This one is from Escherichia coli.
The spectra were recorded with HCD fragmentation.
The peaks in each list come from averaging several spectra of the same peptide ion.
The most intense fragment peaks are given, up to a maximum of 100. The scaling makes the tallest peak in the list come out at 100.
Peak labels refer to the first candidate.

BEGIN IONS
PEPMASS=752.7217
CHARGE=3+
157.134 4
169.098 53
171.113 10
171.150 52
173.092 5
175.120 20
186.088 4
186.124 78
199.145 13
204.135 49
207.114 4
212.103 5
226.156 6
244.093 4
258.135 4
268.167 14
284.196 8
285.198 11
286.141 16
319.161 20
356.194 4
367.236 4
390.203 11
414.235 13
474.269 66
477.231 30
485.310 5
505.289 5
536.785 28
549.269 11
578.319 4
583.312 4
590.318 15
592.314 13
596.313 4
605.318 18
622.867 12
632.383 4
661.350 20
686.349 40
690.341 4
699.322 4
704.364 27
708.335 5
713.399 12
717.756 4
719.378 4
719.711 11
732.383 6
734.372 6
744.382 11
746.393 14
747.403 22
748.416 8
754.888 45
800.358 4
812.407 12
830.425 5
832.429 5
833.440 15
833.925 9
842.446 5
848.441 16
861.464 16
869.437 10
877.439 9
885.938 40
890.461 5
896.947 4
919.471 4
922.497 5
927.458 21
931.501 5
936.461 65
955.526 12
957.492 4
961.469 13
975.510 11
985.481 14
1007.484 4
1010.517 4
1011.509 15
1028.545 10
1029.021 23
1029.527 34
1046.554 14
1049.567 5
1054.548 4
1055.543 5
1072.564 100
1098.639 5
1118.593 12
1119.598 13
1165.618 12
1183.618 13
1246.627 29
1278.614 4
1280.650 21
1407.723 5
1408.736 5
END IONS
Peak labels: 171.150 [a2], 186.124 [y2-H2O], 199.145 [b2], 204.135 [y2], 212.103 [internal-PN], 244.093 [internal-ADG], 319.161 [y3], 367.236 [b3-H2O], 390.203 [y4], 477.231 [y5], 536.785 [y11++], 590.318 [y6], 596.313 [y12-H2O++], 605.318 [y12++], 661.350 [y7], 704.364 [y14++], 754.888 [y15++], 812.407 [y16++], 833.925 [b15++], 861.464 [y9], 885.938 [y17++], 890.461 [b16++], 927.458 [y18-H2O++], 936.461 [y18++], 957.492 [y10-H2O], 975.510 [y10], 1054.548 [y11-H2O], 1055.543 [y11-H2O M+1], 1072.564 [y11], 1407.723 [y14], 1408.736 [y14 M+1]
ID: VVK[Carboxymethyl]TFDTPTHPNSLALSADGK
Chance of being right: 0.99
Mods: carboxymethylation on K3
Explained intensity: 48%
Backbone bonds with an ion: 16 of 20
Residues whose order the peaks leave open: P8-T9, S13-L14, G20-K21